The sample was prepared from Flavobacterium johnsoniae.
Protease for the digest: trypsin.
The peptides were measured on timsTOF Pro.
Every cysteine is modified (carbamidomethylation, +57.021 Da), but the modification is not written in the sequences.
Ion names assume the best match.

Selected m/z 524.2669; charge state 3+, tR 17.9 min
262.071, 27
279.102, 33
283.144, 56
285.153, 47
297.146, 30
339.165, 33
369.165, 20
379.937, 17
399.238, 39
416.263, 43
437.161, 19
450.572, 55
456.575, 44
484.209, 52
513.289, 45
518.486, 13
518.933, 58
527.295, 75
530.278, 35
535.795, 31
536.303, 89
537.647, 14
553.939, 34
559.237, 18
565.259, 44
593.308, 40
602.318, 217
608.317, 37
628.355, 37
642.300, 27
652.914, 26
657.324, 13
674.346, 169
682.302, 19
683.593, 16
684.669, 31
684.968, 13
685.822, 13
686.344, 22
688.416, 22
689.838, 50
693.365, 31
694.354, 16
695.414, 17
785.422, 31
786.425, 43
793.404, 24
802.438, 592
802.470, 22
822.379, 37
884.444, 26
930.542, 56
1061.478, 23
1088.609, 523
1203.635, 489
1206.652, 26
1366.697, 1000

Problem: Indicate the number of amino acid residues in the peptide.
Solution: Peptide length = 13 residues.

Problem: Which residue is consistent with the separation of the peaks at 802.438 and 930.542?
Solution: Gap: 128.104 | Match: lysine (K) | Residue mass: 128.095

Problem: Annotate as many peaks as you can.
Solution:
399.238  y3-NH3
416.263  y3
527.295  y4-H2O
535.795  y9-H2O²⁺
593.308  y10-H2O²⁺
602.318  y10²⁺
657.324  y5-NH3
674.346  y5
689.838  b12-H2O²⁺
785.422  y6-NH3
802.438  y6
930.542  y7
1088.609  y9
1203.635  y10
1366.697  y11

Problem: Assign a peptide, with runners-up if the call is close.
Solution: GFYDGTKKEEIQR (99%)

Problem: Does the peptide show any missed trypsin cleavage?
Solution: The enzyme failed to cut after K7 and K8, giving a count of 2.

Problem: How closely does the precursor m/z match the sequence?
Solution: The calculated value is m/z 524.2669, and the resulting error is +0.1 ppm.

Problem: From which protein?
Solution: Protein SCO1/2 (SAMN05444388_108137, A0A1M5RG84), residues 198 to 210 (shared; other genes: 1).

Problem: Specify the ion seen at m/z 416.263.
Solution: That peak, m/z 416.263, is y3: the last 3 residues (IQR), charge 1+.